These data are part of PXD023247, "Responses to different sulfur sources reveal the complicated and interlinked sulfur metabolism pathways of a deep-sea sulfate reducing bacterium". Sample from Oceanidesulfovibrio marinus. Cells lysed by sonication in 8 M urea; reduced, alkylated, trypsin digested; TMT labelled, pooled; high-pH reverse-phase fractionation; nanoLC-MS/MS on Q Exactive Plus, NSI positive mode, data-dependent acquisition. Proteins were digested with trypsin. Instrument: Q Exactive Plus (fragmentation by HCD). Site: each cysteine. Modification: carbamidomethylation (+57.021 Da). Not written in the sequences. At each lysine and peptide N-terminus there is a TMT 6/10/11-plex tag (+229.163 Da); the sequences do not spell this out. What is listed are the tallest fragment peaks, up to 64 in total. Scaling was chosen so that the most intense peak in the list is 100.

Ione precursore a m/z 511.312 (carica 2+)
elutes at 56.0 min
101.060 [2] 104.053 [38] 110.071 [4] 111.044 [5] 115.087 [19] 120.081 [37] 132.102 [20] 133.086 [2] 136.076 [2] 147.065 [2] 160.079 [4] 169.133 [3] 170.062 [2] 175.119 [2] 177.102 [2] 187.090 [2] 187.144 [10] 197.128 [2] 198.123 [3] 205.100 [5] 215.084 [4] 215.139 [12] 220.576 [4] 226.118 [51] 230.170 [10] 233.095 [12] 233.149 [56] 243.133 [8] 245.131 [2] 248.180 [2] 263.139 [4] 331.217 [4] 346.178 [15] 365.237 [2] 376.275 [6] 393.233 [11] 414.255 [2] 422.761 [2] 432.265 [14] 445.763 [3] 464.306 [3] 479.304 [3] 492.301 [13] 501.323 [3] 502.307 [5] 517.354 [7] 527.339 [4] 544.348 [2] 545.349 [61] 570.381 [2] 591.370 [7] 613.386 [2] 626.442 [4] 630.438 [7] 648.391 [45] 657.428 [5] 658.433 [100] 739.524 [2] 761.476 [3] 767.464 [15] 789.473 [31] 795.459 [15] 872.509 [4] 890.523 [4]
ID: TTLLMTL
Est. probability: 0.99
Modified residues: only the fixed ones
Molecular formula: C43[13C]4H85N8[15N]O13S
Theoretical neutral mass: 1020.6092 Da
Intensity explained: 57%
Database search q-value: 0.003
Stretches of unproven order: none
Fragment annotation:
132.102: y1
233.149: y2
331.217: b1
432.265: b2
545.349: b3
658.433: b4
789.473: b5
890.523: b6
215.139: y2-H2O
346.178: y3-H2O
414.255: b2-H2O
527.339: b3-H2O
872.509: b6-H2O
517.354: a3
630.438: a4
761.476: a5
502.307: p-H2O^2+
205.100: internal MT-CO
215.084: internal MT-H2O
233.095: internal MT
245.131: internal LM
104.053: imm(M)
230.170: intact tag